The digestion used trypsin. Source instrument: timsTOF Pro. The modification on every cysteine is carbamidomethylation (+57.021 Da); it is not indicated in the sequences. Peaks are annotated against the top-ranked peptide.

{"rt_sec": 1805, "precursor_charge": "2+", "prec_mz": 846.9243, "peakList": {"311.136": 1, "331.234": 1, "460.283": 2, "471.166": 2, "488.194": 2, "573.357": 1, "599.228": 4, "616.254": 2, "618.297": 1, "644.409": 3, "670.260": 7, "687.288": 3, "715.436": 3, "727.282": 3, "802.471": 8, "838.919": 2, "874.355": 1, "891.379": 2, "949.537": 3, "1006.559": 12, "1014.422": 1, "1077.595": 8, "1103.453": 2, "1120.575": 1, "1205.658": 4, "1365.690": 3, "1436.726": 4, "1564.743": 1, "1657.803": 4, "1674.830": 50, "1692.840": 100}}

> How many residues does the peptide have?
The peptide is 16 residues long.

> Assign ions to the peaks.
331.234 → y3
460.283 → y4
573.357 → y5
715.436 → y7
802.471 → y8
949.537 → y9
1006.559 → y10
1077.595 → y11
1205.658 → y12
1365.690 → y13
1436.726 → y14
488.194 → b4
616.254 → b5
687.288 → b6
891.379 → b8
311.136 → b3-NH3
471.166 → b4-NH3
599.228 → b5-NH3
670.260 → b6-NH3
727.282 → b7-NH3
874.355 → b8-NH3
1103.453 → b11-NH3
1692.840 → parent

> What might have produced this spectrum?
QQACQAGFSAALELAK 99%

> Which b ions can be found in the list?
b4, b5, b6 and b8.

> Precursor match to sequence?
Theory gives m/z 846.9223; the error is then +2.3 ppm.

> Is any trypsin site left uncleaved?
No missed cleavages.

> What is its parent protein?
Secreted protein (AM587_10004158, W2K8J4), residues 100 to 115.